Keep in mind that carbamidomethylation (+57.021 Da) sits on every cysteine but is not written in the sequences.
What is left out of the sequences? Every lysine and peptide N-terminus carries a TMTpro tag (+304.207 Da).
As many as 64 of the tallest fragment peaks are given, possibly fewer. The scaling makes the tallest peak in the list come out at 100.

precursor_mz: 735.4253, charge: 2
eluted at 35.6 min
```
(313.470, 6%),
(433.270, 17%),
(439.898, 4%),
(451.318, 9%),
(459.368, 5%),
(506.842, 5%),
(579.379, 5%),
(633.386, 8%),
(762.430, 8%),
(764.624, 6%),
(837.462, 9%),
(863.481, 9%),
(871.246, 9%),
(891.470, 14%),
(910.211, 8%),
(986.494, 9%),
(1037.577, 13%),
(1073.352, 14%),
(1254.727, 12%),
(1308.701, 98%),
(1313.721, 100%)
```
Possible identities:
1) QSLEEQK (confident, 98%)
Modified residues: only the fixed ones
Molecular formula: C51[13C]14H110N12[15N]4O21
Monoisotopic mass: 1468.8383 Da
Share of listed intensity explained: 25%
Backbone bonds with an ion: 5 of 6
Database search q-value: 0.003
Source protein: Structural maintenance of chromosomes protein 1A (SMC1A, Q14683)
Location: 447-453
Observed mass: 1468.836 Da
Order not fixed by the main ion series: S2-L3
Ions assigned: 433.270 b1; 451.318 y1; 579.379 y2; 633.386 b3; 762.430 b4; 837.462 y4; 863.481 a5; 891.470 b5; 1037.577 y6

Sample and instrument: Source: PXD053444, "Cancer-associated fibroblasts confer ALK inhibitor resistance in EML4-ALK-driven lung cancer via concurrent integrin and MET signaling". The sample was taken from Homo sapiens. Sample details: run type: fraction series; extract: whole proteome (no phospho-enrichment); tmt channels: vehicle (DMSO) or ALK inhibitor (AL1), monoculture or coculture with fibroblasts, 4 replicates each; fraction: 10. The digest was prepared with trypsin. Data acquired on Q Exactive.